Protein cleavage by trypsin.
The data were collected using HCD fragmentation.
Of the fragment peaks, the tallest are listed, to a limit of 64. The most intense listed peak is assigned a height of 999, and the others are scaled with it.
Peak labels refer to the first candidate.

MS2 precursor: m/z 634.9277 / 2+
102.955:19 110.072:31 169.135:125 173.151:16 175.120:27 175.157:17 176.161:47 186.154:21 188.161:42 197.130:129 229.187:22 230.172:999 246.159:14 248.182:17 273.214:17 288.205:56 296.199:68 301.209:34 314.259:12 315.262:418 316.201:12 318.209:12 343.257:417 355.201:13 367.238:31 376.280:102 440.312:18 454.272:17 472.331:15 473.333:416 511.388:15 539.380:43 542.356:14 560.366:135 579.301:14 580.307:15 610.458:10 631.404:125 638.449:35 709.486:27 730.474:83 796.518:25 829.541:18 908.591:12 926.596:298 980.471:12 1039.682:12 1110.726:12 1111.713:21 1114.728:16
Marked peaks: 376.280 y1, 473.333 y2, 560.366 y3, 631.404 y4, 730.474 y5, 829.541 y6, 926.596 y7, 343.257 b1, 440.312 b2, 539.380 b3, 638.449 b4, 709.486 b5, 796.518 b6, 542.356 y3-H2O, 908.591 y7-H2O, 315.262 a1, 511.388 a3, 610.458 a4, 169.135 internal-PV-CO, 197.130 internal-PV, 296.199 internal-PVV, 355.201 internal-VASP, 367.238 internal-PVVA, 454.272 internal-PVVAS, 230.172 tag ion
Proposed peptides: {"(tmt)-IPVVASPK(tmt)": "99%"}
Modifications: a TMT 6/10/11-plex tag on the N-terminus and a TMT 6/10/11-plex tag on K8; Calculated mass: 1267.8270 Da; Explained intensity: 87%; Bond coverage: 7 of 7; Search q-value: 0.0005; Stretches of unproven order: none